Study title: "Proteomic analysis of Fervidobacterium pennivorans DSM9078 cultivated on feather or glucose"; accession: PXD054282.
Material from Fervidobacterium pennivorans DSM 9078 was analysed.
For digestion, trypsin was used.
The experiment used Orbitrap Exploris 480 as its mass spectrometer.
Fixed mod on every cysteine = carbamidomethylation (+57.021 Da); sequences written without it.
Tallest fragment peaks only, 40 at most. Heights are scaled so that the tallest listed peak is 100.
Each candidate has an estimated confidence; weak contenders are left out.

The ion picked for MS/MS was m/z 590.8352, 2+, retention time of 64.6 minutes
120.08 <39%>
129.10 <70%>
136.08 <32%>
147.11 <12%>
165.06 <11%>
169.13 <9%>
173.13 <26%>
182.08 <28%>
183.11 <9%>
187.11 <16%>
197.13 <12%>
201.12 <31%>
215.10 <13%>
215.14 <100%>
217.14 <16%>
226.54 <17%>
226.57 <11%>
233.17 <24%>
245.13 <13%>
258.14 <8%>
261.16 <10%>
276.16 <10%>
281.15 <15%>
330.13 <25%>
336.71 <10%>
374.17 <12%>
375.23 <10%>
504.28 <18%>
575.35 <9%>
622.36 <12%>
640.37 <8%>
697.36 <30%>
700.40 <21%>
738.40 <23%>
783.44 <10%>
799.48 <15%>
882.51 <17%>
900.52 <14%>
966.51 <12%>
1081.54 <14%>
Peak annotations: 182.08 [y1], 281.15 [y2], 261.16 [b2], 504.28 [b4], 700.40 [b6], 799.48 [b7], 900.52 [b8], 882.51 [b8-H2O], 233.17 [a2], 120.08 [imm F], 136.08 [imm Y]
Putative peptide: FIKDPVVTVY
Confidence in the match: firm
PTMs: none; Chemical formula: C58H89N11O15; Monoisotopic mass: 1179.6540 Da; Bonds covered: 6 of 9; Protein's organism: Fervidobacterium pennivorans; Termini: one end was not made by the enzyme